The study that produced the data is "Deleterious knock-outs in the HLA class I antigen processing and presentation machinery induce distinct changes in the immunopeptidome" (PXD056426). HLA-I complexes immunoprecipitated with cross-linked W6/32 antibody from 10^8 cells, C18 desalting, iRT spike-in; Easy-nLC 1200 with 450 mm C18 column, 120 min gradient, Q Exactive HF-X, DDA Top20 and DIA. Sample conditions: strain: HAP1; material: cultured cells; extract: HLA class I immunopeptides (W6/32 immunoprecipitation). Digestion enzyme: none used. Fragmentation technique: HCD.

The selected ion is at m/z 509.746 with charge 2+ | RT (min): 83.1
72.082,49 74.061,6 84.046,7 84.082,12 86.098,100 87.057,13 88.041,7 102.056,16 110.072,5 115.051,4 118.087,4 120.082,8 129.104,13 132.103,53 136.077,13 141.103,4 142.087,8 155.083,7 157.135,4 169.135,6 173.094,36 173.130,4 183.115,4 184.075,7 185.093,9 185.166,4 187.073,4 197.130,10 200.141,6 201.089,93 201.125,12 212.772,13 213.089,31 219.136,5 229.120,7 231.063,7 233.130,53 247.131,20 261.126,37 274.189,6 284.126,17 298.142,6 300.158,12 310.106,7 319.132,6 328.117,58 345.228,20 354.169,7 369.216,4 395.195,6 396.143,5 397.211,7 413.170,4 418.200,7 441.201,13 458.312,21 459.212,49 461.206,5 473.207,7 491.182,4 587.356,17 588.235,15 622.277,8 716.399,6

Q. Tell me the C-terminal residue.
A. Leucine or isoleucine, written L/I.

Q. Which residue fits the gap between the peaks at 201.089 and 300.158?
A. The residue matching the gap of 99.069 is valine (V), residue mass 99.068.

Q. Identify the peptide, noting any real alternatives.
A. AEVPYPDDL
Confidence in the match: secure
Competing matches: nothing close

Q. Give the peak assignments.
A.
| m/z | ion |
|---|---|
| 72.082 | Imm-V |
| 84.046 | Imm-E-H2O |
| 86.098 | Imm-L/I |
| 88.041 | Imm-D |
| 102.056 | Imm-E |
| 132.103 | y1 |
| 136.077 | Imm-Y |
| 169.135 | internal VP-CO |
| 173.094 | a2 |
| 185.093 | internal PD-CO |
| 197.130 | internal VP |
| 201.089 | b2 |
| 213.089 | internal PD |
| 229.120 | y2-H2O |
| 231.063 | internal DD |
| 233.130 | internal PY-CO |
| 247.131 | y2 |
| 261.126 | internal PY |
| 300.158 | b3 |
| 328.117 | internal PDD |
| 369.216 | a4 |
| 397.211 | b4 |
| 441.201 | y4-H2O |
| 459.212 | y4 |
| 473.207 | internal PYPD |
| 491.182 | internal YPDD |
| 588.235 | internal PYPDD |
| 622.277 | y5 |

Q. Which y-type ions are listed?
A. y1, y2, y4 and y5.

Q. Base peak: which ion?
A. The peak at m/z 86.098 is Imm-L/I: the immonium ion of leucine or isoleucine.